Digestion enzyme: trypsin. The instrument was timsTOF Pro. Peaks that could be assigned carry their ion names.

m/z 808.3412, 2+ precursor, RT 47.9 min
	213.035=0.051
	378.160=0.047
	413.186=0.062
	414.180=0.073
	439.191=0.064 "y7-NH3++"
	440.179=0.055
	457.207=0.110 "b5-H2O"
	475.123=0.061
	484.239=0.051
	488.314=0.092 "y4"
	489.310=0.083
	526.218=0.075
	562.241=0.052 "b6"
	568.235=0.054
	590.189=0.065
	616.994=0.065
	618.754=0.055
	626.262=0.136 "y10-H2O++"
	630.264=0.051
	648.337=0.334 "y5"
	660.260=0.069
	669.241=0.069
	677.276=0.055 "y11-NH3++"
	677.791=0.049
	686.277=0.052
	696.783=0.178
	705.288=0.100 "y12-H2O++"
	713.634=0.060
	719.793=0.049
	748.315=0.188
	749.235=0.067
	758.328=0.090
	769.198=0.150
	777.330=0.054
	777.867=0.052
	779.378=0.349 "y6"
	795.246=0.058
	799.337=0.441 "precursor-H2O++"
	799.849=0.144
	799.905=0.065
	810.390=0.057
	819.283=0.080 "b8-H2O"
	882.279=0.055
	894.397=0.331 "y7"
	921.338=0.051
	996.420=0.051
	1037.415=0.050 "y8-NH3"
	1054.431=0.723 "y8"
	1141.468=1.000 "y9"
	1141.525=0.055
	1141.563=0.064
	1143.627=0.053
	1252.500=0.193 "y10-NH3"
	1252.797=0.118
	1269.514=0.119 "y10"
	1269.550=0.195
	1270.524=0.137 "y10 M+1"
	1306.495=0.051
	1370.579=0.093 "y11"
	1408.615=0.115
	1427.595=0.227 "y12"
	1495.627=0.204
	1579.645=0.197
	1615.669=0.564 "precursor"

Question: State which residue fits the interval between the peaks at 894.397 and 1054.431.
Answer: Gap 160.034: cysteine (C) with carbamidomethylation, residue mass 160.031.

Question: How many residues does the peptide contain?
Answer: Residue count: 14.

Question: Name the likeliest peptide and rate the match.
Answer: TSGTQSC(cam)DMC(cam)DLLK
Confidence: very high